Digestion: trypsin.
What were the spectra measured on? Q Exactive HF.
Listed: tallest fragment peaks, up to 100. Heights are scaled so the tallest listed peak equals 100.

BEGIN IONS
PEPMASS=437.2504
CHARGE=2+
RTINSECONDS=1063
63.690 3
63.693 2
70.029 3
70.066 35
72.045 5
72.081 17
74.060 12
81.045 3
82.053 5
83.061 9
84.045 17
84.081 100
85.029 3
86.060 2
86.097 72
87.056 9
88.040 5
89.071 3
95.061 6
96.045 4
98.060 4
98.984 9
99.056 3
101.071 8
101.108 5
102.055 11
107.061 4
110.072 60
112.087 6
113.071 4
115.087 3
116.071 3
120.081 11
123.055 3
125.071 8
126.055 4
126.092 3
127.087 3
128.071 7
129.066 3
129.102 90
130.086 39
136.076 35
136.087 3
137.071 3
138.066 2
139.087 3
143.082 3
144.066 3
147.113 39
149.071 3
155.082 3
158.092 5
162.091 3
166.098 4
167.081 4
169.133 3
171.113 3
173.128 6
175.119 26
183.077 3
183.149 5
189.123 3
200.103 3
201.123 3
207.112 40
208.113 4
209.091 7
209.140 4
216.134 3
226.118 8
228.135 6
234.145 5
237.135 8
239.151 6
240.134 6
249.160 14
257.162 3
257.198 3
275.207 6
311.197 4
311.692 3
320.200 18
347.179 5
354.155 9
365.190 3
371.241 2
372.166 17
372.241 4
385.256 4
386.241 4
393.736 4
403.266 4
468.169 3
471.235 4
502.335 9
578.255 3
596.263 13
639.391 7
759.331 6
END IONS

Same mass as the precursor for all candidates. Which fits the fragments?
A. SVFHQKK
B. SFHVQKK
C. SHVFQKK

The answer is B.

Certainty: very high, 99%
Peaks accounted for: {"y1+ +K": 147.113, "y2+ +K": 275.207, "y3+ +Q": 403.266, "y4+ +V": 502.335, "y5+ +H": 639.391, "y5++": 320.200, "y6++ +F": 393.736, "b3+ +SFH": 372.166, "b4+ +V": 471.235, "y1-H2O+": 129.102, "y1-NH3+": 130.086, "y2-H2O+": 257.198, "y3-H2O+": 385.256, "y3-NH3+": 386.241, "b3-H2O+": 354.155, "a2+": 207.112, "internal-HVQ": 365.190, "imm(V)": 72.081, "imm(Q-NH3)": 84.045, "imm(K-NH3)": 84.081, "imm(Q)": 101.071, "imm(K)": 101.108, "imm(H)": 110.072, "imm(F)": 120.081}